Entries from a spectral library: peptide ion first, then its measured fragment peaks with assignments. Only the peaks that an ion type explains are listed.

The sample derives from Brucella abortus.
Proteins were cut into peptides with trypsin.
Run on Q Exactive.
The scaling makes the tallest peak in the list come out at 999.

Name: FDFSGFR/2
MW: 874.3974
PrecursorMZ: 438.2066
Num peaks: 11
120.0810 999 Imm-F
158.0930 24 y1-NH3
175.1193 127 y1
235.1074 158 a2
263.1035 94 b2
362.1836 34 y3-NH3
379.2098 88 y3
449.2119 24 y4-NH3
466.2430 209 y4
613.3113 478 y5
728.3373 258 y6
Reliability: 0.99

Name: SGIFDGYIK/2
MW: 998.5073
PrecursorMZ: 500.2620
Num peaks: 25
120.0814 751 Imm-F
129.1029 140 y1-H2O
130.0868 127 y1-NH3
136.0762 160 Imm-Y
145.0611 126 b2
147.1134 276 y1
221.0931 29 internal-GY
230.1492 29 a3
233.1658 56 internal-IF-CO
242.1857 38 y2-H2O
258.1454 135 b3
260.1971 273 y2
261.1622 30 internal-IF
263.1031 100 internal-FD
320.1233 214 internal-FDG
336.1198 203 internal-DGY
363.1814 30 y6-NH3²⁺
423.2602 35 y3
449.2040 45 internal-DGYI
480.2813 344 y4
483.1864 169 internal-FDGY
595.3108 389 y5
742.3791 999 y6
855.4587 116 y7
912.4823 46 y8
Reliability: 0.99

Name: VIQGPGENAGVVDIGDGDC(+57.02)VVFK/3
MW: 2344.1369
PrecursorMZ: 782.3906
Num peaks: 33
120.0810 38 Imm-F
129.1029 196 y1-H2O
130.0874 56 y1-NH3
147.1134 124 y1
171.1137 38 internal-IG
185.1656 175 a2
201.1232 219 internal-DI-CO
213.1606 63 b2
215.1031 55 internal-VD
229.1185 49 internal-DI
284.1242 35 internal-PGE
294.1820 233 y2
345.1050 40 internal-GDGD
393.2500 129 y3
492.3197 38 y4
652.3503 170 y5
681.3530 49 b7
767.3787 58 y6
795.3986 108 b8
824.3952 283 y7
866.4430 62 b9
906.4351 122 b10-NH3
923.4638 400 b10
939.4247 299 y8
978.4359 42 y9-H2O
996.4471 999 y9
1004.5060 48 b11-H2O
1005.5060 158 b11-NH3
1022.5297 263 b11
1109.5256 144 y10
1121.6143 54 b12
1224.5471 211 y11
1236.6130 122 b13
Reliability: 0.99

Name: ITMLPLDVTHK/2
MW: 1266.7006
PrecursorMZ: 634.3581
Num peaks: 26
129.1031 28 y1-H2O
130.0865 24 y1-NH3
147.1129 33 y1
187.1446 134 a2
197.1285 246 b2-H2O
205.1012 72 internal-TM-CO
215.1396 200 b2
233.0959 93 internal-TM
239.1156 24 internal-TH
284.1726 151 y2
326.1708 80 internal-PLD
328.1696 489 b3-H2O
346.1791 144 b3
385.2176 147 y3
405.2302 120 y7²⁺
425.2387 28 internal-PLDV
466.2763 22 y4-H2O
484.2868 96 y4
599.3162 70 y5
663.3495 77 internal-PLDVTH
712.3953 32 y6
791.4432 84 y7-H2O
809.4525 999 y7
922.5337 120 y8
1053.5813 182 y9
1154.6249 39 y10
Reliability: 0.99